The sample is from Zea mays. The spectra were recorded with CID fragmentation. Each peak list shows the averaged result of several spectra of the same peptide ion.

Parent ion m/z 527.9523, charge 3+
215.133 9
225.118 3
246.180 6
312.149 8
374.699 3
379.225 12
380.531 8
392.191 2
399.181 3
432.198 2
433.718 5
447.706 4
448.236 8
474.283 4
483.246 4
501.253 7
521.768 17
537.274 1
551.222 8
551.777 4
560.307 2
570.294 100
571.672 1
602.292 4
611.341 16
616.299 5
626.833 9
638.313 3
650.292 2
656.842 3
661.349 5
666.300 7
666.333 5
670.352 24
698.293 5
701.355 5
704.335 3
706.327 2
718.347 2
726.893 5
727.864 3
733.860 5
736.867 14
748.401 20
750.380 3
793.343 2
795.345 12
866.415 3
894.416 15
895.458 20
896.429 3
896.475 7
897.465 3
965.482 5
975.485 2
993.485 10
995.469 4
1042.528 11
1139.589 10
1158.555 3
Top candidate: ELSLPFFHHEVVK
How sure: secure
Formula: C76H112N18O19; Order not fixed by the main ion series: E10-V11
Interpreted peaks:
| m/z | ion |
|---|---|
| 570.294 | y9^2 |
| 670.352 | y11^2 |
| 748.401 | y6 |
| 895.458 | y7 |
| 521.768 | y8^2 |
| 611.341 | y5 |
| 795.345 | internal PFFHHE |
| 1042.528 | y8 |
| 1139.589 | y9 |
| 215.133 | a2 |
| 626.833 | y10^2 |
| 448.236 | y7^2 |
| 312.149 | b3-H2O |
| 551.222 | internal FHHE |
| 666.300 | internal PFFHH |
| 896.475 | y7+i |
| 246.180 | y2 |
| 661.349 | y11-H2O^2 |
| 726.893 | y12^2 |
| 474.283 | y4 |
| 897.465 | y7+2i |
| 225.118 | b2-H2O |
| 374.699 | y6^2 |
| 718.347 | b12^2 |
| 392.191 | internal PFF |
| 432.198 | internal FFH |